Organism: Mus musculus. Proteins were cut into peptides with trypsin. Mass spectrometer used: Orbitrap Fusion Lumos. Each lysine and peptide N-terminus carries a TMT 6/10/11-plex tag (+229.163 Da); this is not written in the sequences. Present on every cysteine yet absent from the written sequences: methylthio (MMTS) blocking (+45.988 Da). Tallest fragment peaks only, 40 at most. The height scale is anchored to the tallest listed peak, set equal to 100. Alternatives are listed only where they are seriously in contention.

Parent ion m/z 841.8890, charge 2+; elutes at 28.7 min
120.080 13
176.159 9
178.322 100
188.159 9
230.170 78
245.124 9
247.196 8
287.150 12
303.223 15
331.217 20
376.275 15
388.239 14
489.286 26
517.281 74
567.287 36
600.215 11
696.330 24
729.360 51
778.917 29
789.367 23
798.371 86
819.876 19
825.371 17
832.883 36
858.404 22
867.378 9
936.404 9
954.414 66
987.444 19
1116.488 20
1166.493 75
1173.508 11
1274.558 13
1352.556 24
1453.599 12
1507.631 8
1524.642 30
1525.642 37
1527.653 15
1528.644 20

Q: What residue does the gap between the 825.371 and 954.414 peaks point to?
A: The two peaks differ by 129.043; this matches glutamate (E), residue mass 129.043.

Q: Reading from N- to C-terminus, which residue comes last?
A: The residue is serine (S).

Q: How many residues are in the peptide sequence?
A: 13 residues.

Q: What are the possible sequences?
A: TGEPDEEEGTFRS
ID confidence: 0.99

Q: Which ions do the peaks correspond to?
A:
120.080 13 imm(F)
176.159 9 ?
178.322 100 ?
188.159 9 ?
230.170 78 intact tag
245.124 9 y2-NH3+
247.196 8 ?
287.150 12 ?
303.223 15 a1+
331.217 20 b1+
376.275 15 ?
388.239 14 b2+
489.286 26 a3+
517.281 74 b3+
567.287 36 y5+
600.215 11 internal-PDEEE
696.330 24 y6+
729.360 51 b5+
778.917 29 ?
789.367 23 b12++
798.371 86 ?
819.876 19 ?
825.371 17 y7+
832.883 36 p-H2O++
858.404 22 b6+
867.378 9 ?
936.404 9 y8-H2O+
954.414 66 y8+
987.444 19 b7+
1116.488 20 b8+
1166.493 75 y10+
1173.508 11 b9+
1274.558 13 b10+
1352.556 24 y12+
1453.599 12 ?
1507.631 8 ?
1524.642 30 ?
1525.642 37 ?
1527.653 15 ?
1528.644 20 ?

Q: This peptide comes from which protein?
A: Phospholemman (Fxyd1, Q9Z239), residues 70 to 82.